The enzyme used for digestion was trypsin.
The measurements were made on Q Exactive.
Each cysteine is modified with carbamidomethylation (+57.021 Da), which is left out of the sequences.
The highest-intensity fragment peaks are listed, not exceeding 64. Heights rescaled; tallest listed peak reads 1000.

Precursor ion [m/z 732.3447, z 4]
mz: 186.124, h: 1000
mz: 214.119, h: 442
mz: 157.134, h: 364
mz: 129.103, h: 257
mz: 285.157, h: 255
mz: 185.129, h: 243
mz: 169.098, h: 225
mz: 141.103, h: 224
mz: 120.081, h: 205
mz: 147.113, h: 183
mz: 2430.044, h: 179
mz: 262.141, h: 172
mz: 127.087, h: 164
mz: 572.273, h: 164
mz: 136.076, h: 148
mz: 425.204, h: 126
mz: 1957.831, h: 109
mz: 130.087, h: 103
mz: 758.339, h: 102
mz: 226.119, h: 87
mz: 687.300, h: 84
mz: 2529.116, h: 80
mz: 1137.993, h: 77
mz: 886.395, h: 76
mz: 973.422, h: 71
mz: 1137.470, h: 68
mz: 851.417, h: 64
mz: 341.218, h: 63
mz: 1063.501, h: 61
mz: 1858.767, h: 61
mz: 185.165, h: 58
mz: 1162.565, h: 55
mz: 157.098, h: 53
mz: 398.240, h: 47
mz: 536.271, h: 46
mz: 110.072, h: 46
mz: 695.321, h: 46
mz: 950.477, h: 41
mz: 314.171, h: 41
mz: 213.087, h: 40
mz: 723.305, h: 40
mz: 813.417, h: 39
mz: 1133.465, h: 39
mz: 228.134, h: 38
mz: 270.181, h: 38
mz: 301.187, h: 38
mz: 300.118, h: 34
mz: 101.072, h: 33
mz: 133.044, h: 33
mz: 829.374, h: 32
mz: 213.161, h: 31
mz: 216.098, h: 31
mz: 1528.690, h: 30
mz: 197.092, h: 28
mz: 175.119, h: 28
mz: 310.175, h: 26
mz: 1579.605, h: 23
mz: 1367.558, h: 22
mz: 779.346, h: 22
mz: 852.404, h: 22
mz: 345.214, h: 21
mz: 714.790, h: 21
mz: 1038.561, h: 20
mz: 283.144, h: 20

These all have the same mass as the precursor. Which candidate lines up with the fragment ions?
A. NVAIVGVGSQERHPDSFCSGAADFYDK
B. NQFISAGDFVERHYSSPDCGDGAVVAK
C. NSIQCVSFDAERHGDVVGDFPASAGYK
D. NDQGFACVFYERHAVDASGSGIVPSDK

The answer is A, NVAIVGVGSQERHPDSFCSGAADFYDK. Per candidate, the matched b and y ions number 16 for A, 1 for B, 3 for C and 2 for D.

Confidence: 0.99
Ion assignments: imm(Q) 101.072, imm(H) 110.072, imm(F) 120.081, y1-H2O 129.103, y1-NH3 130.087, imm(C(cam)) 133.044, imm(Y) 136.076, y1 147.113, int VG 157.098, int AI-CO 157.134, int AI 185.129, int IV-CO 185.165, a2 186.124, b2-NH3 197.092, int PD 213.087, int IV 213.161, b2 214.119, int SQ 216.098, y2 262.141, int IVG 270.181, b3 285.157, int PDS 300.118, int AIVG 341.218, b4 398.240, y3 425.204, y4 572.273, y5 687.300, y6 758.339, y7 829.374, y8 886.395, y9 973.422, y10 1133.465, y12 1367.558, y22 2430.044, y23 2529.116